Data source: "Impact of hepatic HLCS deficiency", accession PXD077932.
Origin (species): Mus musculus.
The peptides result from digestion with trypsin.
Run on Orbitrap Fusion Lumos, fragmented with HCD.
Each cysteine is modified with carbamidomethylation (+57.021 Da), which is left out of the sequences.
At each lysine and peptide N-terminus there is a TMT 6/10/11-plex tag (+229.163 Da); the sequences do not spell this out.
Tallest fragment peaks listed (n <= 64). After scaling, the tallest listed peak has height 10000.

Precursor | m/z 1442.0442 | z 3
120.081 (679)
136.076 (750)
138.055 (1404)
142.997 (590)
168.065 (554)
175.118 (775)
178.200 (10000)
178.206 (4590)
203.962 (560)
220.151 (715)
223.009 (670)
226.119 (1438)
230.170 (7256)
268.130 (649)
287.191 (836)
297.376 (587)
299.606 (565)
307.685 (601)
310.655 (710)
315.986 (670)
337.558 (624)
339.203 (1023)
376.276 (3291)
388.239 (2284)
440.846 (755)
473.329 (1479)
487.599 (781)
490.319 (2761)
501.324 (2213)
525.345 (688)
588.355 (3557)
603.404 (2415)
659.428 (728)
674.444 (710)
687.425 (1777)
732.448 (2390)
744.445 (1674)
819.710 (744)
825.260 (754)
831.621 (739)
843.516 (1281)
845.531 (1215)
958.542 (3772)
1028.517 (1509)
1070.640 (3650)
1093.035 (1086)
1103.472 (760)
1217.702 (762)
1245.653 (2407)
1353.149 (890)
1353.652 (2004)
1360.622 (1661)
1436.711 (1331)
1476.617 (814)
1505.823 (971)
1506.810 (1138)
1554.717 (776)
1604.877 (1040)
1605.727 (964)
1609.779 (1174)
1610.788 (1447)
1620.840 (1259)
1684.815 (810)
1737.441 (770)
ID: GTISVGVDATDLFDRYDEEYEDVSGSGFPQIEINK
Certainty: 99%
Molecular formula: C185[13C]8H293N43[15N]2O67; Calculated mass: 4323.1113 Da; From protein: DnaJ homolog subfamily C member 11 (Dnajc11, Q5U458); Location: 127-161; Precursor neutral mass: 4323.111 Da
Peak annotations:
imm(F) 120.081
imm(Y) 136.076
int. PQ 226.119
whole tag 230.170
b1 287.191
int. PQI 339.203
y1 376.276
b2 388.239
a3 473.329
y2 490.319
b3 501.324
b4 588.355
y3 603.404
a5 659.428
b5 687.425
y4 732.448
b6 744.445
b7 843.516
y5 845.531
b8 958.542
y7 1070.640
y8 1217.702
b11 1245.653
b22++ 1360.622
y13 1604.877
b14 1620.840